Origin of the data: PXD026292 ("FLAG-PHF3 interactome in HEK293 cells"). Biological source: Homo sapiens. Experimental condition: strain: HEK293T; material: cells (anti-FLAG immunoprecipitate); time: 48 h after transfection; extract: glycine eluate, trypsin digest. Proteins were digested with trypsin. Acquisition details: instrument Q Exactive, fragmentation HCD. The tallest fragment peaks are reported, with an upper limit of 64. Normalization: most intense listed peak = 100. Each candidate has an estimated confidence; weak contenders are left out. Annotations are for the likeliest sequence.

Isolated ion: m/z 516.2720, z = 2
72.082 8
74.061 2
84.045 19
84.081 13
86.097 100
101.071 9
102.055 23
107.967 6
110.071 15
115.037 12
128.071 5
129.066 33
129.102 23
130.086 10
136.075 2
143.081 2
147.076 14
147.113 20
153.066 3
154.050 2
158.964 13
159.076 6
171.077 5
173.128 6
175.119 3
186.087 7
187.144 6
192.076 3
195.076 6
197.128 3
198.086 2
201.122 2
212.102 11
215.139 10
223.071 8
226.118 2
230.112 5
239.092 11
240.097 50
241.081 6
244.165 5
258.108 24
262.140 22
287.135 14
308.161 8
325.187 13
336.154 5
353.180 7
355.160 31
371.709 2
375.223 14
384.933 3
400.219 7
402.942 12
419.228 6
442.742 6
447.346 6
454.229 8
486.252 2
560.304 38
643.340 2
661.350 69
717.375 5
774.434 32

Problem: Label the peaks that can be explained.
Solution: 86.097: immonium L/I | 661.350: y6 | 240.097: b2-18 | 560.304: y5 | 774.434: y7 | 258.108: b2 | 129.102: y1-18 | 102.055: a1 | 262.140: y2 | 147.113: y1 | 84.045: immonium E-18 | 287.135: int TGQ | 375.223: y3 | 84.081: immonium K-17 | 215.139: int IT | 130.086: y1-17 | 101.071: immonium Q | 454.229: b4-18 | 353.180: b3-18 | 186.087: int GQ | 400.219: int QITG | 187.144: int IT-28 | 241.081: b2-17 | 442.742: y8-18^2+ | 159.076: int TG | 230.112: a2 | 197.128: int IT-18 | 643.340: y6-18 | 74.061: immonium T | 486.252: y4-17

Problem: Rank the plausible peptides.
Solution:
1) EQITGQIDK - 99%